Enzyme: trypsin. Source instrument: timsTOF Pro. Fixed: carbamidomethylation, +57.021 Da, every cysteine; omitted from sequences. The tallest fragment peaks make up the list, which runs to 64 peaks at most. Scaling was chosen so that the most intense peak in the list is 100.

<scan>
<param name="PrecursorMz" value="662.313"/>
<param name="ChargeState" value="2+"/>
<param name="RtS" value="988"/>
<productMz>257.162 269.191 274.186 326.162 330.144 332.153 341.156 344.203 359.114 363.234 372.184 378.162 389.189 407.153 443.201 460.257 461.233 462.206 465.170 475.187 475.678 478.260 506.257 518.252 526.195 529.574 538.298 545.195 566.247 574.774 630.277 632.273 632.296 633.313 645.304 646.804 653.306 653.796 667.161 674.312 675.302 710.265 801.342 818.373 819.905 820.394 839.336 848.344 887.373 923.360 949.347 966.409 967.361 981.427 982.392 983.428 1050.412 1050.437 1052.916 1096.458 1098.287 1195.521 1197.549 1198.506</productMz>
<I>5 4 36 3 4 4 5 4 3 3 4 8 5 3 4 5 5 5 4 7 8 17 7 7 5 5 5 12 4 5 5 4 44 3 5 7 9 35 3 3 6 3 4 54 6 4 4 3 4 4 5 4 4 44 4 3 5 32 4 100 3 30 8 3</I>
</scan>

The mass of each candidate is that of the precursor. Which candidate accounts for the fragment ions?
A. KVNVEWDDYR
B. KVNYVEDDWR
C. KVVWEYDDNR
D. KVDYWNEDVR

The peptide is KVDYWNEDVR (D). Matched b and y fragment ions: 2 for A, 2 for B, 3 for C and 9 for D.

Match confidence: very strong
Assigned peaks: [(1096.458, "y8"), (818.373, "y6"), (981.427, "y7"), (632.296, "y5"), (274.186, "y2"), (653.796, "precursor-NH3²⁺"), (1050.437, "b8"), (1195.521, "y9"), (478.260, "a4"), (545.195, "WNED internal"), (653.306, "precursor-H2O²⁺"), (378.162, "VDY internal"), (518.252, "y4"), (506.257, "b4"), (675.302, "b5-NH3"), (257.162, "y2-NH3"), (372.184, "y3-NH3"), (801.342, "y6-NH3"), (465.170, "DYW internal"), (566.247, "b9-H2O²⁺"), (674.312, "b5-H2O"), (359.114, "NED internal"), (326.162, "b3-NH3")]